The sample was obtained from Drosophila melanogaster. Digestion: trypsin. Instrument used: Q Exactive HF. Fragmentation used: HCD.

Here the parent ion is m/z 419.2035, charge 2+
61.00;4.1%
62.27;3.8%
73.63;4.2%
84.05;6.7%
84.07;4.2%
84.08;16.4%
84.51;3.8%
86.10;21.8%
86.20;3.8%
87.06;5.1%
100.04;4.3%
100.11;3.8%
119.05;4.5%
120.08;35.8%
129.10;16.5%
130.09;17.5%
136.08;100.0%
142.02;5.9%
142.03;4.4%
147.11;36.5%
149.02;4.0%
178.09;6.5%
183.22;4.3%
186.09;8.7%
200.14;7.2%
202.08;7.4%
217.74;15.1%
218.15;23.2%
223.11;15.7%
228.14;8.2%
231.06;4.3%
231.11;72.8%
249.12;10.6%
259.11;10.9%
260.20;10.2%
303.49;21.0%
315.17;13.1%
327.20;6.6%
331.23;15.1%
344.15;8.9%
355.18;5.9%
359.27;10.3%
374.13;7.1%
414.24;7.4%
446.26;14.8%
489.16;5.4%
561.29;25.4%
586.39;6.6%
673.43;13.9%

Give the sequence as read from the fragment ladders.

The precursor m/z of 419.2035 at charge 2+ translates to a neutral mass of 836.392 Da.

Take water plus a proton (19.018) as the start and read the y series from the C-terminus:
y1 147.11: +128.09 = K
y2 218.15: +71.04 = A
y3 331.23: +113.08 = L/I
y4 446.26: +115.03 = D
y5 561.29: +115.03 = D
From the last y ion to the intact peptide (MH+): 276.11 = tentatively E + F, order unknown

That gives <gap 276.11>DDLAK; these steps do not settle the rest. L = Leu or Ile.

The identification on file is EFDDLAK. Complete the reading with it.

276.11 = EF (calculated 276.111)
Calculated mass 836.392 Da; observed 836.392 Da.

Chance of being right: 0.99
Labelled peaks:
147.11  y1
120.08  immonium F
561.29  y5
218.15  y2
86.10  immonium L/I
130.09  y1-NH3
129.10  y1-H2O
84.08  immonium K-NH3
331.23  y3
446.26  y4
259.11  b2-H2O
249.12  a2
344.15  DDL internal
200.14  y2-H2O
374.13  b3-H2O
84.05  immonium E-H2O
489.16  b4-H2O